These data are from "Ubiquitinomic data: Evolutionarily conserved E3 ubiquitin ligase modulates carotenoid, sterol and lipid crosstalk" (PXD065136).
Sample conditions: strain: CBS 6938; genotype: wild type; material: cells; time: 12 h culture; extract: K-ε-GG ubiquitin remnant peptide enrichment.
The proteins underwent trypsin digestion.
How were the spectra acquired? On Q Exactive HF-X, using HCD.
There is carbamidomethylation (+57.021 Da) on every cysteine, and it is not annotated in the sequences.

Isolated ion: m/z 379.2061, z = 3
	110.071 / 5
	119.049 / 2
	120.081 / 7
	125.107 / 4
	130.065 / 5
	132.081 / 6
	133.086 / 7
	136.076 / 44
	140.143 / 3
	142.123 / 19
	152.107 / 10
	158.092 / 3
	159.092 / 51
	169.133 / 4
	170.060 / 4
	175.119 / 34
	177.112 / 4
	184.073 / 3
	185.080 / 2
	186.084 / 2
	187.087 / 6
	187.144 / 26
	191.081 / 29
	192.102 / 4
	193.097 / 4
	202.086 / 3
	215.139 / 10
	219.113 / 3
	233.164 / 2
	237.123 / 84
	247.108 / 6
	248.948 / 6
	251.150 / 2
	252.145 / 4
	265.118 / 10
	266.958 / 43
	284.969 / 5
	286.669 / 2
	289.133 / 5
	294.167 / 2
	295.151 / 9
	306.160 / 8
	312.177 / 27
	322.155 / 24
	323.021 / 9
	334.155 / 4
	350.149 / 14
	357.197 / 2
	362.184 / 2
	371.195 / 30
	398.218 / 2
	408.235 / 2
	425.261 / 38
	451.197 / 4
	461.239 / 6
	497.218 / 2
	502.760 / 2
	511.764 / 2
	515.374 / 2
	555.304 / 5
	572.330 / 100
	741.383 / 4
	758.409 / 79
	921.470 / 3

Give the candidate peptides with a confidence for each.
LTYWFIHR
Reliability: 99%

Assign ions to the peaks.
mz,ion
110.071,imm. H
120.081,imm. F
136.076,imm. Y
158.092,y1-NH3
159.092,imm. W
175.119,y1
187.144,a2
215.139,b2
237.123,TY-CO internal
247.108,TY-H2O internal
251.150,IH internal
265.118,TY internal
286.669,y4²⁺
294.167,y2-H2O
295.151,y2-NH3
306.160,WF-CO internal
312.177,y2
322.155,YW-CO internal
334.155,WF internal
350.149,YW internal
371.195,y5-NH3²⁺
398.218,FIH internal
408.235,y3-NH3
425.261,y3
451.197,TYW internal
461.239,y6²⁺
497.218,YWF internal
502.760,y7-H2O²⁺
511.764,y7²⁺
555.304,y4-NH3
572.330,y4
741.383,y5-NH3
758.409,y5
921.470,y6

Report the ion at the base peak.
That's y4 at m/z 572.330, in other words the last 4 residues (FIHR), charge 1+.